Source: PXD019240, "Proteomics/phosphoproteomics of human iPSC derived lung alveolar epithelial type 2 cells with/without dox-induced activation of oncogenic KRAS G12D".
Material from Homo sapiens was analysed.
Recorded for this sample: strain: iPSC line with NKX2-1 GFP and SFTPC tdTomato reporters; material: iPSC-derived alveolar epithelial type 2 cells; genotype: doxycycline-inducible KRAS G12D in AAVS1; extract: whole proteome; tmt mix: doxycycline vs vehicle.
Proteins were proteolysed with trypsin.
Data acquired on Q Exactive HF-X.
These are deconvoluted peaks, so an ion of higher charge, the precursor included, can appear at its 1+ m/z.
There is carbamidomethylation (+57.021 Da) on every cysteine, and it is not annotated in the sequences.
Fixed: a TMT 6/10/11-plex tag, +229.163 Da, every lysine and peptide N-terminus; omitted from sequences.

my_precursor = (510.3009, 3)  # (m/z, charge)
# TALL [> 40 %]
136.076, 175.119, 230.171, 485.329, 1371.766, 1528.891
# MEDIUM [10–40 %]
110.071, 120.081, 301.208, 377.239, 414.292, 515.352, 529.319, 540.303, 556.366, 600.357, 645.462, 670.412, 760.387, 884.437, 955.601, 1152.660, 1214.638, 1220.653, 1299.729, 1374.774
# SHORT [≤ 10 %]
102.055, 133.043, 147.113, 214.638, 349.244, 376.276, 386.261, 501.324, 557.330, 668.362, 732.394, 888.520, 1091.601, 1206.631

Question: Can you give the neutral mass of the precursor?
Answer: Evaluating 3 × (m/z − 1.00728) gives 1527.881 Da.

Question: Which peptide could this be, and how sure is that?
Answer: {"FYQSEIKR": 0.98}

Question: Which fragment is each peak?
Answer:
1528.891 parent
230.171 intact tag
136.076 immonium Y
175.119 y1
377.239 b1
1152.660 y7
540.303 b2
120.081 immonium F
515.352 y2-NH3
645.462 y3
884.437 b5
668.362 b3
102.055 immonium E
349.244 a1

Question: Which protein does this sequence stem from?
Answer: Protein mono-ADP-ribosyltransferase PARP14 (PARP14, Q460N5), residues 760 to 767.

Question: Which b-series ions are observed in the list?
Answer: b1, b2, b3 and b5.

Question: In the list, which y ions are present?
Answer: y1, y3 and y7.